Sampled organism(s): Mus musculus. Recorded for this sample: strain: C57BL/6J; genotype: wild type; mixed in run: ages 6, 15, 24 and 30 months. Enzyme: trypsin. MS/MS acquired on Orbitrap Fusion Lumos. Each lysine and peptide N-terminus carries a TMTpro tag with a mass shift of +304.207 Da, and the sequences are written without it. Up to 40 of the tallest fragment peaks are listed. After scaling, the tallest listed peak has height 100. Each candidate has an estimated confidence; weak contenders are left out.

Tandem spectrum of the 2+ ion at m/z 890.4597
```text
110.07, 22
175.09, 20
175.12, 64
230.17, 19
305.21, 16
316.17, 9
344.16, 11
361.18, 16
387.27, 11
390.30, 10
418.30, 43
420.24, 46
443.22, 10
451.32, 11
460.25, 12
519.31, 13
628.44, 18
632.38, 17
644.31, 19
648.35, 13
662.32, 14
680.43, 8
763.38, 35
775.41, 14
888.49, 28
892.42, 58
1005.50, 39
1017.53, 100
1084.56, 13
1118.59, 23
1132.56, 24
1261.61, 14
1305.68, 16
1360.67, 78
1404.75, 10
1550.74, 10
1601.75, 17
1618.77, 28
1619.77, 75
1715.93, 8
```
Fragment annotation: 175.12 is y1 | 305.21 is whole tag | 316.17 is internal-LW[Oxidation] | 344.16 is y3-NH3 | 361.18 is y3 | 420.24 is b1 | 443.22 is y4-NH3 | 460.25 is y4 | 519.31 is b2 | 644.31 is y5-H2O | 648.35 is b3 | 662.32 is y5 | 763.38 is b4 | 775.41 is y6 | 888.49 is y7 | 892.42 is b5 | 1005.50 is b6 | 1017.53 is y8 | 1118.59 is b7 | 1132.56 is y9 | 1261.61 is y10 | 1360.67 is y11
Proposed peptide: DVEDEILW[Oxidation]VGER
Chance of being right: 0.90
Backbone bonds with an ion: 10 of 11; Organism: Mus musculus; Order taken from the database: G10-E11